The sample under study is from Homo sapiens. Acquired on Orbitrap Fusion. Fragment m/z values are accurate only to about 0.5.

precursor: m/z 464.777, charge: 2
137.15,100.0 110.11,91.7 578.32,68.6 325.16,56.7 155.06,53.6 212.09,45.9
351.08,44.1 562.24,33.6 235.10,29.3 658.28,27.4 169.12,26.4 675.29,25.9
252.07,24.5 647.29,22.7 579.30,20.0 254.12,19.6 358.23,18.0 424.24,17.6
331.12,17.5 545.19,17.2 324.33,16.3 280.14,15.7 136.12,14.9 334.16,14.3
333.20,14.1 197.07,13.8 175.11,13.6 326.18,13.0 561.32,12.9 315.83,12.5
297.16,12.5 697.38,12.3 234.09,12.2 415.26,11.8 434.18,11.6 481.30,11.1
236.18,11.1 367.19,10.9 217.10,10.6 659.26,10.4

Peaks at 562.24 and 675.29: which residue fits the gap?
The step is 113.05; leucine or isoleucine (L/I) has residue mass 113.08 and matches it.

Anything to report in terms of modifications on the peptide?
Yes, report a heavy SILAC label on K8.

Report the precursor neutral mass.
927.539 Da, obtained as 2 × (m/z − 1.00728).

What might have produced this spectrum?
- VNHPNIVK[+8.0142] (confident)

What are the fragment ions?
110.11 (Imm-H), 137.15 (y1-H2O), 155.06 (y1), 197.07 (b2-NH3), 254.12 (y2), 333.20 (b3-H2O), 334.16 (b3-NH3), 351.08 (b3), 358.23 (y6 2+), 367.19 (y3), 415.26 (y7 2+), 481.30 (y4), 545.19 (b5-NH3), 561.32 (y5-NH3), 562.24 (b5), 578.32 (y5), 579.30 (y5 13C), 647.29 (a6), 658.28 (b6-NH3), 659.26 (b6-NH3 13C), 675.29 (b6)

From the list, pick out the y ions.
y1, y2, y3, y4, y5, y6 and y7.

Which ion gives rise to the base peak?
Peak m/z 137.15 -> y1-H2O: the last residue (K), charge 1+ after loss of water.

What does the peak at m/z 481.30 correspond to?
Peak at m/z 481.30, assigned y4: the last 4 residues (NIVK), charge 1+.